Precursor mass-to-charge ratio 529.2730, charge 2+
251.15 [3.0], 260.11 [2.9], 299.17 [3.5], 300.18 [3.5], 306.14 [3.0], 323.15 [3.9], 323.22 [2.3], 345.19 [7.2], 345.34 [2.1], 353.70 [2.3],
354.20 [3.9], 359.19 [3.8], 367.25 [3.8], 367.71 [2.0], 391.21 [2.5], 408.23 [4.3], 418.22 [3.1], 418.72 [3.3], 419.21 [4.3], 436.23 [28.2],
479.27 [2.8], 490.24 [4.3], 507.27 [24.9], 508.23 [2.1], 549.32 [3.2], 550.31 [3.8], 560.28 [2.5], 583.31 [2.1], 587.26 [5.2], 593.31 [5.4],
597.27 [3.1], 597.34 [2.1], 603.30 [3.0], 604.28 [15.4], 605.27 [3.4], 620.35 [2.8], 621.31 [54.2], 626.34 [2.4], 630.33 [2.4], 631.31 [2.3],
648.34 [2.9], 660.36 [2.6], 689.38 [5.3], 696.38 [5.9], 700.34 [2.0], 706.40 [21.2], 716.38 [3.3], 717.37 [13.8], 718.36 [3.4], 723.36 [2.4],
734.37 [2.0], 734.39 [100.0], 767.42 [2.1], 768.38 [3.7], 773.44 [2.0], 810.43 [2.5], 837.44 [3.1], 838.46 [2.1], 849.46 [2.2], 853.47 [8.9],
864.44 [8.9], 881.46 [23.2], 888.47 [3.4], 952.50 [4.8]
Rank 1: NAIHANLFAS (confidence 0.99)
Modified residues: none
Elemental formula: C47H72N14O14
Calculated mass: 1056.5352 Da
Mass error: -3.6 ppm
Backbone bonds with an ion: 7 of 9
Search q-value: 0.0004
Source protein: Glucagon receptor (GCGR, P47871)
Protein's organism: Homo sapiens
Specificity: one end was not made by the enzyme
Peak labels:
m/z 251.15: internal IH
m/z 299.17: b3
m/z 306.14: y3-H2O
m/z 323.15: internal HAN
m/z 359.19: b7-NH3^2+
m/z 367.71: b7^2+
m/z 408.23: a4
m/z 418.22: b4-H2O
m/z 419.21: b4-NH3
m/z 436.23: b4
m/z 479.27: a5
m/z 490.24: b5-NH3
m/z 507.27: b5
m/z 593.31: a6
m/z 603.30: b6-H2O
m/z 604.28: b6-NH3
m/z 621.31: b6
m/z 706.40: a7
m/z 716.38: b7-H2O
m/z 717.37: b7-NH3
m/z 734.39: b7
m/z 853.47: a8
m/z 864.44: b8-NH3
m/z 881.46: b8
m/z 952.50: b9

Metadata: Derived from Homo sapiens. The sample: strain: FreeStyle 293-F; material: cells; treatment: glucagon (1-29); dose: 1 µM; time: 10 min. Peptides were generated by digestion with trypsin.